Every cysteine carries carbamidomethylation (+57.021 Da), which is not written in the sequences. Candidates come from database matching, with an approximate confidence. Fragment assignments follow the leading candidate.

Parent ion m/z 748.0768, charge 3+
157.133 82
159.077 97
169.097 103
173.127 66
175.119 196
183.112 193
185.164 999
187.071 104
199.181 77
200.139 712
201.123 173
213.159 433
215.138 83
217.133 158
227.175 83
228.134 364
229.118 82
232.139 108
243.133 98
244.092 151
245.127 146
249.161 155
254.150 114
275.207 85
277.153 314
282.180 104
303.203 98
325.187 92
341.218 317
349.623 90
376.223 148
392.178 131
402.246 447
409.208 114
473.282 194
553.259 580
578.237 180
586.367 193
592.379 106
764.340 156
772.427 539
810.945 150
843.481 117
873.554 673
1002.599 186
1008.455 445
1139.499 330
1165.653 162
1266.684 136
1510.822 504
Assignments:
y2 +KK	275.207
y5 +FGL	592.379
y8 +PLA	873.554
y9 +E	1002.599
y10 +Y	1165.653
y13 +PFT	1510.822
b2 +LV	213.159
b3 +Y	376.223
y14-H2O++	810.945
a2	185.164
internal PLA	282.180
internal YLD	392.178
Plausible peptides:
#1 LVYLDQPFTYEPLAFGLKK (prob. 90%)
PTMs: none
Elemental formula: C110H164N22O28
Calculated mass: 2241.2085 Da
Intensity explained: 32%
Backbone bonds with an ion: 8 of 18
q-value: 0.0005
Protein match: Probable binding protein component of ABC transporter (PA5076, Q9HUA7)
Position in protein: 208-226
Measured neutral mass: 2241.209 Da
Residues whose order the peaks leave open: L1-V2, L4-Q6, P7-T9, P12-A14, F15-L17

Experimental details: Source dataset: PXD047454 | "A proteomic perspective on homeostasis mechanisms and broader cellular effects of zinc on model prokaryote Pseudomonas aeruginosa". Source species: Pseudomonas aeruginosa PAO1. Recorded for this sample: material: cells; medium: M9 minimal medium; time: 16 h (mid-log phase). The peptides come from proteins digested with trypsin. Mass spectrometer used: Q Exactive.